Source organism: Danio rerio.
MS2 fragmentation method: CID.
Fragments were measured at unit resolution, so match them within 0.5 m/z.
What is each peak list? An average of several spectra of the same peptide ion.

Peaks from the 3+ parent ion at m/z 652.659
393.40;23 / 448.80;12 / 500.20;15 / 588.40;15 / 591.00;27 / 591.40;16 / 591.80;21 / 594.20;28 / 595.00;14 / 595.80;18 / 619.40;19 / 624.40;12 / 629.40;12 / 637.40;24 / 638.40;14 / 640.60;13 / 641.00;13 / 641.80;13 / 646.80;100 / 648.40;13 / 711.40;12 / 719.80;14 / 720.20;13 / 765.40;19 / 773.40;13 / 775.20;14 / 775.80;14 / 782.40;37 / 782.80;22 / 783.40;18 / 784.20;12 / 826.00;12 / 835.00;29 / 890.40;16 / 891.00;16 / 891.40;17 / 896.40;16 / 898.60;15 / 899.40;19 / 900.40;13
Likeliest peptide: SAETEKELATMKEDFVK (confidence 0.99)
Molecular formula: C84H138N20O31S
Theoretical neutral mass: 1954.9558 Da
Matched intensity: 39%
Backbone bonds with an ion: 7 of 16
Order not shown by the fragments: S1-E3, T4-E5, K6-E7, L8-T10, E13-D14, F15-K17
Peaks accounted for:
y3: 393.40
y10²⁺: 591.40
y5-H2O: 619.40
y5: 637.40
prec-H2O³⁺: 646.80
y12²⁺: 720.20
y6: 765.40
b14²⁺: 782.40
y14²⁺: 835.00
y7: 896.40